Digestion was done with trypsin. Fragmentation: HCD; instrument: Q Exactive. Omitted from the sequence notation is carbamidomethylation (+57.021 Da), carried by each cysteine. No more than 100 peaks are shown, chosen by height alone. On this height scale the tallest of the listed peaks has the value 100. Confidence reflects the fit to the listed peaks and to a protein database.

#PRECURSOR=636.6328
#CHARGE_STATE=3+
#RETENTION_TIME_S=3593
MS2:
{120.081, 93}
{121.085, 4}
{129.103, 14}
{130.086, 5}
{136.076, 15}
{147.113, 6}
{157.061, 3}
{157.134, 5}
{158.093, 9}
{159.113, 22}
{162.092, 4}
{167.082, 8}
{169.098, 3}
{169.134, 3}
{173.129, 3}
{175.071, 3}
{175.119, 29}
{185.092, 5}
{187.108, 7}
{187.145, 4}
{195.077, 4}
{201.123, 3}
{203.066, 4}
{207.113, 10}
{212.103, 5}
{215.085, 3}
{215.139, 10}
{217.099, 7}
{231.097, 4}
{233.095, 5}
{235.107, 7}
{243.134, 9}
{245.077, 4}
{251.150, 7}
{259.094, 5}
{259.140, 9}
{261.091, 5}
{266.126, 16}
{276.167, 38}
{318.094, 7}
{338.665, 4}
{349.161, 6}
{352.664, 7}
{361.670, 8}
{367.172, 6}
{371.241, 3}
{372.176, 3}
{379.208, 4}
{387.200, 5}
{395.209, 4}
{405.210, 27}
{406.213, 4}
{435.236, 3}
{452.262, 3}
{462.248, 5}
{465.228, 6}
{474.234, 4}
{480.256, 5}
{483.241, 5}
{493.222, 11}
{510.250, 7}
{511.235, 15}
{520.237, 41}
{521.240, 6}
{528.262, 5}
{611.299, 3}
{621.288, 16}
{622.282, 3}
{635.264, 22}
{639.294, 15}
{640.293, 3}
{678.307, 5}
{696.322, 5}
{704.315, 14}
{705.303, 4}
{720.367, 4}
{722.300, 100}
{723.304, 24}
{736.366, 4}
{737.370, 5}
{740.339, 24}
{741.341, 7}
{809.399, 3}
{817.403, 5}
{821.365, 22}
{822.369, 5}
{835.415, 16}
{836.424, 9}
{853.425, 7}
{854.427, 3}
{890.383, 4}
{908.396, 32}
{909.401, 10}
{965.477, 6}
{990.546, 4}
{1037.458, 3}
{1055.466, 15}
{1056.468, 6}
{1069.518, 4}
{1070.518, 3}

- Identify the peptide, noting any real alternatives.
  1. EMIHQTIFSVSDDETR	99%

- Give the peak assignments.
  175.12 is y1; 276.17 is y2; 405.21 is y3; 520.24 is y4; 722.30 is y6; 821.37 is y7; 908.40 is y8; 1055.47 is y9; 261.09 is b2; 511.24 is b4; 639.29 is b5; 740.34 is b6; 853.43 is b7; 158.09 is y1-NH3; 259.14 is y2-NH3; 387.20 is y3-H2O; 890.38 is y8-H2O; 1037.46 is y9-H2O; 493.22 is b4-H2O; 621.29 is b5-H2O; 361.67 is b6-H2O++; 835.42 is b7-H2O; 1069.52 is b9-H2O; 233.10 is a2; 483.24 is a4; 611.30 is a5; 159.11 is SV-CO internal; 169.10 is SV-H2O internal; 175.07 is SD-CO internal; 187.11 is SV internal; 187.15 is TI-CO internal; 203.07 is SD internal; 207.11 is FS-CO internal; 215.14 is TI internal; 217.10 is FS-H2O internal; 231.10 is ET internal; 235.11 is FS internal; 245.08 is DE internal; 251.15 is IH internal; 266.13 is HQ internal; 318.09 is SDD internal; 349.16 is HQT-H2O internal; 367.17 is HQT internal; 379.21 is IHQ internal; 480.26 is IHQT internal; 510.25 is MIHQ internal; 120.08 is immonium F; 121.09 is immonium F iso1; 406.21 is y3 iso1; 521.24 is y4 iso1; 640.29 is b5 iso1; 723.30 is y6 iso1; 741.34 is b6 iso1; 822.37 is y7 iso1; 836.42 is b7-H2O iso1; 854.43 is b7 iso1; 909.40 is y8 iso1; 1056.47 is y9 iso1; 1070.52 is b9-H2O iso1

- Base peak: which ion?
  The peak at m/z 722.300 is the ion y6, which here means the last 6 residues (SDDETR), charge 1+.

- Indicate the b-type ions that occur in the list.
  b2, b4, b5, b6 and b7.

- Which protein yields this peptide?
  Beta sliding clamp (dnaN, Q73R60), residues 137 to 152.

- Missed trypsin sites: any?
  No missed cleavages.